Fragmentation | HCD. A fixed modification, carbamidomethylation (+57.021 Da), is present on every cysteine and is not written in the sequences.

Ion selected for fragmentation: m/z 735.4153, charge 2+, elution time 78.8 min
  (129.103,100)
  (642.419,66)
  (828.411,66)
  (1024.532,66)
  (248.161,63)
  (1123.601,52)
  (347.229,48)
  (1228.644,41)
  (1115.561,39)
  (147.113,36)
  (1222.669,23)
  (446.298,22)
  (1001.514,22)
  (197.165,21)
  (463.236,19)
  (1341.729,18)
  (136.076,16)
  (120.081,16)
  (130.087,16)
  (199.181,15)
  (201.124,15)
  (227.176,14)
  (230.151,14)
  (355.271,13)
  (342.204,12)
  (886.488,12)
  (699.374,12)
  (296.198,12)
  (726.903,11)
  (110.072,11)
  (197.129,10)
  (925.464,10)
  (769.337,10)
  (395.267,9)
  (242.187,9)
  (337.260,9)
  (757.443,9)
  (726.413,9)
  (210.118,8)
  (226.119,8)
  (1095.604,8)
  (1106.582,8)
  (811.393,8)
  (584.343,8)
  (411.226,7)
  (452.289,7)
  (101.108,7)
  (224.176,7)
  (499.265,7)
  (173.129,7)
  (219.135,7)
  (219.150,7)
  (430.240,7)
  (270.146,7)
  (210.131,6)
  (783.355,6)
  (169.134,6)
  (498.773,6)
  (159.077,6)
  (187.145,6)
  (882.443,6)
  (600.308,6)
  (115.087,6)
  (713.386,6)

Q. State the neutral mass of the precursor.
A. The expression (m/z − 1.00728) × 2 evaluates to 1468.816 Da.

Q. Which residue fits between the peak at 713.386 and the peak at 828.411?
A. The residue mass of aspartate (D) is 115.027, which matches the gap of 115.025.

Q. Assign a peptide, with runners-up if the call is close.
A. KLLNDEDPVVVTK - almost certain

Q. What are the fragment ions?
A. 129.10 y1-H2O, 642.42 y6, 828.41 b7, 1024.53 b9, 248.16 y2, 1123.60 b10, 347.23 y3, 1228.64 y11, 1115.56 y10, 147.11 y1, 1222.67 b11, 446.30 y4, 1001.51 y9, 463.24 b8++, 1341.73 y12, 130.09 y1-NH3, 199.18 internal LL-CO, 201.12 internal VT, 227.18 internal LL, 230.15 y2-H2O, 355.27 b3, 886.49 y8, 296.20 internal PVV, 726.90 parent-NH3++, 197.13 internal PV, 925.46 b8, 395.27 internal PVVV, 242.19 b2, 337.26 b3-H2O, 757.44 y7, 726.41 parent-H2O++, 1095.60 a10, 1106.58 b10-NH3, 584.34 b5, 411.23 internal DPVV, 452.29 b4-NH3, 101.11 a1, 224.18 b2-H2O, 173.13 internal VT-CO, 169.13 internal PV-CO, 713.39 b6